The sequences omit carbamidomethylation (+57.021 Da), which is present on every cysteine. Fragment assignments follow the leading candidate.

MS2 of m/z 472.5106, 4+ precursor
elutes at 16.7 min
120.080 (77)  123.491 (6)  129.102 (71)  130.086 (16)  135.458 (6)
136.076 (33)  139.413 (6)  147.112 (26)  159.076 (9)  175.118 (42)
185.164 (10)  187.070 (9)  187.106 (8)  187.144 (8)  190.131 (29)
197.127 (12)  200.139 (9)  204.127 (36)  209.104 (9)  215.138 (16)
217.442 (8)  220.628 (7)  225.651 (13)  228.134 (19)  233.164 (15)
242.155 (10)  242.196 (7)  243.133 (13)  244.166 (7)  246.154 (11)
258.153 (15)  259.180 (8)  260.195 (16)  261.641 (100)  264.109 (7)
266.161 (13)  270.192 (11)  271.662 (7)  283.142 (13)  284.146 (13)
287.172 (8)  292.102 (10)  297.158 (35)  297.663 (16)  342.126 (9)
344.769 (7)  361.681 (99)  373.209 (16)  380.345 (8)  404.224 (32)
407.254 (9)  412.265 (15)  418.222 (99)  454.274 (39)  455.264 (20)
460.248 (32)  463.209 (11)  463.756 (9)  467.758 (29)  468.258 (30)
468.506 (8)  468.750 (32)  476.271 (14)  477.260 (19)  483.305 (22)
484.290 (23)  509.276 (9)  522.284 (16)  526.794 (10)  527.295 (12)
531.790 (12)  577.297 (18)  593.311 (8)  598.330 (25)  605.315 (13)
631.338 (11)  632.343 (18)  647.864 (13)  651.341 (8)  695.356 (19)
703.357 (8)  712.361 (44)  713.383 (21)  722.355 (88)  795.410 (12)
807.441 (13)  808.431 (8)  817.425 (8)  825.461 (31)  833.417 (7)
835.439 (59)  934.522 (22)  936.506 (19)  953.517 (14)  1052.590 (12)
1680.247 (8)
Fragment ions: 147.112 -> y1, 412.265 -> y3, 483.305 -> y4, 242.155 -> y4++, 598.330 -> y5, 712.361 -> y6, 825.461 -> y7, 953.517 -> y8, 477.260 -> y8++, 1052.590 -> y9, 526.794 -> y9++, 647.864 -> y11++, 270.192 -> b2, 407.254 -> b3, 204.127 -> b3++, 522.284 -> b4, 261.641 -> b4++, 593.311 -> b5, 297.158 -> b5++, 722.355 -> b6, 361.681 -> b6++, 835.439 -> b7, 418.222 -> b7++, 934.522 -> b8, 467.758 -> b8++, 531.790 -> b9++, 129.102 -> y1-H2O, 130.086 -> y1-NH3, 695.356 -> y6-NH3, 807.441 -> y7-H2O, 808.431 -> y7-NH3, 404.224 -> y7-H2O++, 936.506 -> y8-NH3, 468.750 -> y8-NH3++, 817.425 -> b7-H2O, 242.196 -> a2, 468.258 -> precursor-NH3++++, 159.076 -> int DA-CO, 187.070 -> int DA, 200.139 -> int VQ-CO, 209.104 -> int AH, 215.138 -> int EI-CO, 228.134 -> int VQ, 243.133 -> int EI, 266.161 -> int HK, 468.506 -> precursor-NH3++++ isotope, 527.295 -> y9++ isotope
Proposed sequence: RIHDAEIVQLNDAHKK
Confidence in the match: 99%
Molecular formula: C81H135N27O25
Theoretical neutral mass: 1886.0122 Da
Precursor mass error: +0.6 ppm
Intensity explained: 63%
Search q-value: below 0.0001
Protein match: Ectopic P granules protein 2 (epg-2, Q95XR4)
Taxon: Caenorhabditis elegans
Residues the ladder does not order: R1-I2, H14-K15

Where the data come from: Origin (species): Caenorhabditis elegans. Sample conditions: material: embryos; treatment: heat stress (26 °C); extract: GFP-Trap immunoprecipitation. For digestion, trypsin was used. The mass spectrometer used was Orbitrap Exploris 480, with HCD as the fragmentation method.